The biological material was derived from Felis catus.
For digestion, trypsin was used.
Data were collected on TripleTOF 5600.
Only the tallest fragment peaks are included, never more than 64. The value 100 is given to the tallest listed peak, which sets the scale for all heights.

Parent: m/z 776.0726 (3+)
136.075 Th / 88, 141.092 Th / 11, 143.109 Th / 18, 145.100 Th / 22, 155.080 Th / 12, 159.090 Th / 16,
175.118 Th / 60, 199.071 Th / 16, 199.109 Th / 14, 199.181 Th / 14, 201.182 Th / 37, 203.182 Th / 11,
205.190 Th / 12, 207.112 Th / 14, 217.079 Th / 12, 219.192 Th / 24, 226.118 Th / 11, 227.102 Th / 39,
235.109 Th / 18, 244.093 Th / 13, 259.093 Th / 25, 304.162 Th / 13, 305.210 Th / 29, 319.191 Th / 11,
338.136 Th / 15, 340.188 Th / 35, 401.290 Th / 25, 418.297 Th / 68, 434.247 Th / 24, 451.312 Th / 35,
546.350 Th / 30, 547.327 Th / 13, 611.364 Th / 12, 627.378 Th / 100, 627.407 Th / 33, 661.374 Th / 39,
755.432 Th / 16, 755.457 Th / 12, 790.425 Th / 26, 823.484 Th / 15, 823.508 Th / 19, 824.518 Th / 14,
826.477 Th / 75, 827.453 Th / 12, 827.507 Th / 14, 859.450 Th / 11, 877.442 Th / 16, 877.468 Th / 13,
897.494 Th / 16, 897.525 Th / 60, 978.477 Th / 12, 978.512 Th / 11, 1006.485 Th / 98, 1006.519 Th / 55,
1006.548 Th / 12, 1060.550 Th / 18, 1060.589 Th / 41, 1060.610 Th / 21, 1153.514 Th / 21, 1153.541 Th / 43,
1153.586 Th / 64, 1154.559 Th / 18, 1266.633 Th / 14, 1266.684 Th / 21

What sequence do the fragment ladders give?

For precursor m/z 776.0726 and charge 3+: neutral mass 2325.196 Da.

Reading from the C-terminal end, the y series starts at water plus a proton (19.018):
y1 175.118: +156.100 = R
y3 401.290: +226.172 = a gap consistent with L/I + L/I
y5 627.378: +226.088 = a gap, perhaps E + P
y6 755.432: +128.054 = Q
y7 826.477: +71.045 = A
y8 897.525: +71.048 = A
y9 1060.589: +163.064 = Y
From the last y ion up to MH+: 1265.61 = a stretch that the mass alone does not identify

The b ions, taken from the N-terminus, build up from a proton (1.007):
b1 418.297: +417.290 = L/I with the terminal +304.21
b2 546.350: +128.053 = Q
b3 661.374: +115.024 = D
b4 790.425: +129.051 = E
b5 877.468: +87.043 = S
b7 1153.586: +276.118 = a gap, perhaps E + F

Joining the ladders at b 1153.586 and y 1060.589: 113.04 = L/I

Result: (itraq8)-LQDES[gap 276.118]LYAAQ[gap 226.088][gap 226.172]R, incomplete where a mass is shown. L is written for L/I.

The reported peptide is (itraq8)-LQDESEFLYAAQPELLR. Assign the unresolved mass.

EF accounts for the 276.118 gap (calc. 276.111).
PE accounts for the 226.088 gap (calc. 226.095).
LL accounts for the 226.172 gap (calc. 226.168).
Whole peptide: calculated 2325.216 Da, measured 2325.196.

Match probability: 99%
Peak labels: {"y1": 175.118, "y3": 401.290, "y5": 627.378, "y6": 755.432, "y7": 826.477, "y8": 897.525, "y9": 1060.589, "b1": 418.297, "b2": 546.350, "b3": 661.374, "b4": 790.425, "b5": 877.468, "b6": 1006.485, "b7": 1153.586, "b8": 1266.633, "b5-H2O": 859.450, "internal PE-CO": 199.109, "internal YA-CO": 207.112, "internal QP": 226.118, "internal PE": 227.102, "internal YA": 235.109, "internal QD": 244.093, "internal PEL": 340.188, "Y immonium": 136.075, "whole tag": 305.210}